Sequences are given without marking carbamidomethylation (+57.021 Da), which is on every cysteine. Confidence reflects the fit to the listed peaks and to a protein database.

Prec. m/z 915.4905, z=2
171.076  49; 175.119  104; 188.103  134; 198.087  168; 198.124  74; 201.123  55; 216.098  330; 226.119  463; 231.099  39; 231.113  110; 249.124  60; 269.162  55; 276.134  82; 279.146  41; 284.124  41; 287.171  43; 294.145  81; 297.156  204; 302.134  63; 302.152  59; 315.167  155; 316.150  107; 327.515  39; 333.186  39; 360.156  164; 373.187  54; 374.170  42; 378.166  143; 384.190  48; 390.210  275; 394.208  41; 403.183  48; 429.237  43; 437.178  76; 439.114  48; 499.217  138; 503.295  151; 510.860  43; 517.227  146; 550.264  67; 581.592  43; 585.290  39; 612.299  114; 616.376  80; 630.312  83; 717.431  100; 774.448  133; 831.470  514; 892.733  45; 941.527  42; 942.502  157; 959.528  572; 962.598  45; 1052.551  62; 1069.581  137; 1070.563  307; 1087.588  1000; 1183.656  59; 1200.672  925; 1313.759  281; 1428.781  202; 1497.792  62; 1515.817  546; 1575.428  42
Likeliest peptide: NTVSDIIQQGGTIIGSAR [near certain]
Modifications: none; Monoisotopic mass: 1828.9643 Da; Mass error: +1.2 ppm; Bonds covered: 15 of 17; Source protein: ATP-dependent 6-phosphofructokinase 1 (pfk-1.1, Q9TZL8); Location: 101-118; Measured neutral mass: 1828.966 Da; Termini: one end was not made by the enzyme; Stretches of unproven order: N1-T2, S16-A17
Assignments:
| m/z | ion |
|---|---|
| 175.119 | y1 |
| 333.186 | y3 |
| 390.210 | y4 |
| 503.295 | y5 |
| 616.376 | y6 |
| 717.431 | y7 |
| 774.448 | y8 |
| 831.470 | y9 |
| 959.528 | y10 |
| 1087.588 | y11 |
| 1200.672 | y12 |
| 1313.759 | y13 |
| 1428.781 | y14 |
| 1515.817 | y15 |
| 216.098 | b2 |
| 315.167 | b3 |
| 517.227 | b5 |
| 630.312 | b6 |
| 1497.792 | b15 |
| 373.187 | y4-NH3 |
| 942.502 | y10-NH3 |
| 1069.581 | y11-H2O |
| 1070.563 | y11-NH3 |
| 1183.656 | y12-NH3 |
| 198.087 | b2-H2O |
| 297.156 | b3-H2O |
| 384.190 | b4-H2O |
| 499.217 | b5-H2O |
| 612.299 | b6-H2O |
| 188.103 | a2 |
| 287.171 | a3 |
| 201.123 | TV internal |
| 284.124 | VSD-H2O internal |
| 302.134 | VSD internal |
| 316.150 | SDI internal |
| 403.183 | TVSD internal |
| 429.237 | SDII internal |

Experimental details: This sample is of Caenorhabditis elegans origin. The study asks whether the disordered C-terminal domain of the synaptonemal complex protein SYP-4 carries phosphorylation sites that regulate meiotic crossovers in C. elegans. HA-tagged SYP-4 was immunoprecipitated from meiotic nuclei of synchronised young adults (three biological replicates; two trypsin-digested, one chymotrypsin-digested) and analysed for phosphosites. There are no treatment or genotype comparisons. Sample conditions: strain: syp-4::ha(ie29); gfp::cosa-1(meIs8); genotype: HA-tagged SYP-4, GFP-tagged COSA-1; material: meiotic nuclei from germline; time: young adult (48 hours after L1); medium: peptone-enriched nematode growth medium with E. coli OP50; treatment: bait: anti-HA antibody (SYP-4::HA); extract: anti-HA immunoprecipitation, in-gel digestion. Enzyme: chymotrypsin.